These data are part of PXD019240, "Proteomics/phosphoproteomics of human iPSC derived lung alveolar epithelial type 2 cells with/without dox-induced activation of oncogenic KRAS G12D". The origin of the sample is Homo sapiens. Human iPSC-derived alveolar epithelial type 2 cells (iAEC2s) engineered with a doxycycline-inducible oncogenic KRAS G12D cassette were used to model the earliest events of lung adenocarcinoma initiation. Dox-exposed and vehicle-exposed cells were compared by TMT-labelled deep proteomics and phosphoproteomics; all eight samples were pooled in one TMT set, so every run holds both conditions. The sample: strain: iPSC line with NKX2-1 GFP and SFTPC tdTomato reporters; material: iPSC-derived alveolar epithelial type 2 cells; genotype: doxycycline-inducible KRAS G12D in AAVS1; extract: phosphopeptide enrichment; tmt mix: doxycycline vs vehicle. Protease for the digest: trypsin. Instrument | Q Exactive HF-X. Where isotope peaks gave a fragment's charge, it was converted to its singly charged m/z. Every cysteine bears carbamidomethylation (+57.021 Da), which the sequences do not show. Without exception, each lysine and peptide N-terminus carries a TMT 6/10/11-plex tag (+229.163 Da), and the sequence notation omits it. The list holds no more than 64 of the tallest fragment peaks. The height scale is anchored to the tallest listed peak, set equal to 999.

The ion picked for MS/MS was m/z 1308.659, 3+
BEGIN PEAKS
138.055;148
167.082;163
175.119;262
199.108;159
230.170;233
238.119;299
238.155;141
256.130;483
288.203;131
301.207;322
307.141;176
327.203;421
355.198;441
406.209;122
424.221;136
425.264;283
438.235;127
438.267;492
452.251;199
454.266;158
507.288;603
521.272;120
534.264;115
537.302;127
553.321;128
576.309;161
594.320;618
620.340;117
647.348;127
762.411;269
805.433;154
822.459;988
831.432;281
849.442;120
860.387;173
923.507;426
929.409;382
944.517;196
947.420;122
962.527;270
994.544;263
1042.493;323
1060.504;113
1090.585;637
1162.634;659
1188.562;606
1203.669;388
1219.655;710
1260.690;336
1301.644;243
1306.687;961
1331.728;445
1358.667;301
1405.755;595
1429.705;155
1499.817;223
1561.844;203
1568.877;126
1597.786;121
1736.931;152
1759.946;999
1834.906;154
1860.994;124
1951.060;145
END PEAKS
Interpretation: AHSS(ph)PASLQLGAVS(ph)PGTLTPTGVVSGPAATPTAQHLR - low or AHS(ph)SPASLQLGAVS(ph)PGTLTPTGVVSGPAATPTAQHLR - very low or AHSS(ph)PASLQLGAVSPGTLT(ph)PTGVVSGPAATPTAQHLR - very low or AHS(ph)SPASLQLGAVSPGTLT(ph)PTGVVSGPAATPTAQHLR - very low
Positional isomers that this scan does not fully resolve.
Protein match: Transcriptional coactivator YAP1 (YAP1, P46937) | Location: 125-161 | Organism: Homo sapiens | Measured neutral mass: 3922.955 Da
Peak labels (top candidate): 175.119 [y1]; 288.203 [y2]; 425.264 [y3]; 553.321 [y4]; 822.459 [y7]; 923.507 [y8]; 994.544 [y9]; 1162.634 [y11]; 1219.655 [y12]; 1306.687 [y13]; 1405.755 [y14]; 1561.844 [y16]; 1759.946 [y18]; 1860.994 [y19]; 301.207 [b1]; 438.267 [b2]; 860.387 [b6]; 947.420 [b7]; 1060.504 [b8]; 1188.562 [b9]; 1301.644 [b10]; 1358.667 [b11]; 1429.705 [b12]; 805.433 [y7-NH3]; 507.288 [b3-H2O]; 594.320 [b4-H3PO4]; 762.411 [b6-H3PO4]; 849.442 [b7-H3PO4]; 929.409 [b7-H2O]; 962.527 [b8-H3PO4]; 1042.493 [b8-H2O]; 1090.585 [b9-H3PO4]; 1203.669 [b10-H3PO4]; 1260.690 [b11-H3PO4]; 1331.728 [b12-H3PO4]; 1597.786 [b14-H3PO4]; 199.108 [internal-TP]; 238.119 [internal-PAS-H2O]; 256.130 [internal-PAS]; 355.198 [internal-PTGV]; 438.235 [internal-PAATP]; 454.266 [internal-PTGVV]; 230.170 [cleaved tag]